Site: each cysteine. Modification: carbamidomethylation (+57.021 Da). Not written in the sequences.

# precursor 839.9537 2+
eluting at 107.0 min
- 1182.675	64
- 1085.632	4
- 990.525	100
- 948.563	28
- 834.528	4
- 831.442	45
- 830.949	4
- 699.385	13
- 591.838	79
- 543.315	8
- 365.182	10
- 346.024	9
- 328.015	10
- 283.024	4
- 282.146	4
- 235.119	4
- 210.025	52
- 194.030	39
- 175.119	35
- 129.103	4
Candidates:
#1 (pyro)-QAVTNPHNTLFAVKR, probability 90%
PTMs: cyclisation to pyroglutamate on the N-terminus
Formula: C75H119N23O21
Calculated mass: 1677.8951 Da
Bond coverage: 6 of 14
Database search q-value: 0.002
Taxon: Pseudomonas putida
Neutral mass: 1677.893 Da
Residues the ladder does not order: Q1-V3, T4-N5, T9-K14
Peaks accounted for: 175.119 y1, 834.528 y7, 948.563 y8, 1085.632 y9, 543.315 y9^2+, 1182.675 y10, 591.838 y10^2+, 699.385 y12^2+, 282.146 b3, 365.182 b4-H2O, 830.949 parent-H2O^2+, 831.442 parent-NH3^2+, 235.119 int. PH

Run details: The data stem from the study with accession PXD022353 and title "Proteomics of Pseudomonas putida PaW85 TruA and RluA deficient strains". Sampled organism(s): Pseudomonas putida KT2440. Recorded for this sample: strain: PaW85 (KT2440 isogenic); material: whole cells; genotype: wild type; medium: M9 glucose + casamino acids; time: mid-log phase. Peptides were generated by digestion with trypsin. Tandem mass spectra were obtained on LTQ Orbitrap XL.